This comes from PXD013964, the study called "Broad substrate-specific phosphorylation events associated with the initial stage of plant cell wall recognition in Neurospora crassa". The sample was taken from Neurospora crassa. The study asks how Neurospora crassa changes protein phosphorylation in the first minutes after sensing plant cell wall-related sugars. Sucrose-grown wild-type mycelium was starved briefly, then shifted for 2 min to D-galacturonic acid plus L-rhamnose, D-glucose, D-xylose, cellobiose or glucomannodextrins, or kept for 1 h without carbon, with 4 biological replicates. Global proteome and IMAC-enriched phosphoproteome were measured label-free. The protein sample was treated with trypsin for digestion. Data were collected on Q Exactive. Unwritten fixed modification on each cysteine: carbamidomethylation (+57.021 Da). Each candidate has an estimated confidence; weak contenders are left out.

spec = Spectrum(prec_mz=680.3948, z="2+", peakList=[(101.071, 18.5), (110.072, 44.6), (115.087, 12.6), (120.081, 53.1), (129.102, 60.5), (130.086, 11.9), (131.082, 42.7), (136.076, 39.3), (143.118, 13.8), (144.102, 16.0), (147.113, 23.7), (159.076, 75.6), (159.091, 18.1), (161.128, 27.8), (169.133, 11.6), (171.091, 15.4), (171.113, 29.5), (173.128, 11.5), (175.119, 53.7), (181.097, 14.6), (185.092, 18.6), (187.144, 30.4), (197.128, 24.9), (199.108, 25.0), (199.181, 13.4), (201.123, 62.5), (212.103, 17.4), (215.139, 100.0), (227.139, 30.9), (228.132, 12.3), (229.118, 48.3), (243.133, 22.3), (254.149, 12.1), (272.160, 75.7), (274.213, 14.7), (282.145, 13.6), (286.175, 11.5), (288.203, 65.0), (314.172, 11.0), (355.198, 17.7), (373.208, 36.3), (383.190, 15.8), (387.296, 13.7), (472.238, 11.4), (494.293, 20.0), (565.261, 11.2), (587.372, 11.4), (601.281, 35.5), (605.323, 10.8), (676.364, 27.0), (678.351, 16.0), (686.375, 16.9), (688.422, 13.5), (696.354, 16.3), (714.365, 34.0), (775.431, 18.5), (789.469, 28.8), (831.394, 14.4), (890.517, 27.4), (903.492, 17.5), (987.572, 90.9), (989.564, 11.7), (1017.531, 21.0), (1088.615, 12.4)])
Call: unknown
Neutral mass: 1358.775 Da